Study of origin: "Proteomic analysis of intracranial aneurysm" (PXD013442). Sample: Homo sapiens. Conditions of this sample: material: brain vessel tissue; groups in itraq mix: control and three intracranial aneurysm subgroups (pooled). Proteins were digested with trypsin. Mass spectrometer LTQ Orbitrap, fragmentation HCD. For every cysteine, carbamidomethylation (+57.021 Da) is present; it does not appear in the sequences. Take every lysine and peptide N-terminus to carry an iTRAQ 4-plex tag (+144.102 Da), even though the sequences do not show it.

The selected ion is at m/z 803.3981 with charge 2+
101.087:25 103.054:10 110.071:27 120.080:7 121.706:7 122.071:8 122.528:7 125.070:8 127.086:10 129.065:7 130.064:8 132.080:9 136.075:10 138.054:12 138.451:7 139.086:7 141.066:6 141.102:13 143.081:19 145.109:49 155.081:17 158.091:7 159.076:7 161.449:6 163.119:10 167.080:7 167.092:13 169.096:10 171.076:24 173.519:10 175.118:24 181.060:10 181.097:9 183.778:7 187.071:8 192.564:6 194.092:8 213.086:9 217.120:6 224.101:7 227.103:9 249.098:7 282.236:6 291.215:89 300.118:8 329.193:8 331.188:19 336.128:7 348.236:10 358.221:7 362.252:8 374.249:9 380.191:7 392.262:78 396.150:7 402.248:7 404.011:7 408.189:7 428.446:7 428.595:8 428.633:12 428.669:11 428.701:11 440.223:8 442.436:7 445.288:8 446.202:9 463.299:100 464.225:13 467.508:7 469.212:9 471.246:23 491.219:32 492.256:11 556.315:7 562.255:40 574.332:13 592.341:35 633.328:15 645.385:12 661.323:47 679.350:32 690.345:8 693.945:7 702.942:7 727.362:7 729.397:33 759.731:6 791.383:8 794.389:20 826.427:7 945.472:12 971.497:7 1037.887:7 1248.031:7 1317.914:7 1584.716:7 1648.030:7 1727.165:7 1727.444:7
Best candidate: WCAVSEHEATK
How sure: 99%
Modifications: only the fixed ones; Formula: C64[13C]6H108N18[15N]2O21S; Mass error: -2.7 ppm; Share of listed intensity explained: 45%; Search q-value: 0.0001; Source protein: Serotransferrin (TF, P02787); Position in protein: 27-37; Organism: Homo sapiens; Measured neutral mass: 1604.782 Da
Labelled peaks: 110.07 imm H, 145.11 intact tag, 291.22 y1, 331.19 b1, 374.25 y2-H2O, 392.26 y2, 396.15 internal EHE, 445.29 y3-H2O, 463.30 y3, 491.22 b2, 562.26 b3, 574.33 y4-H2O, 592.34 y4, 633.33 a4, 661.32 b4, 729.40 y5, 794.39 precursor-H2O(2+), 945.47 y7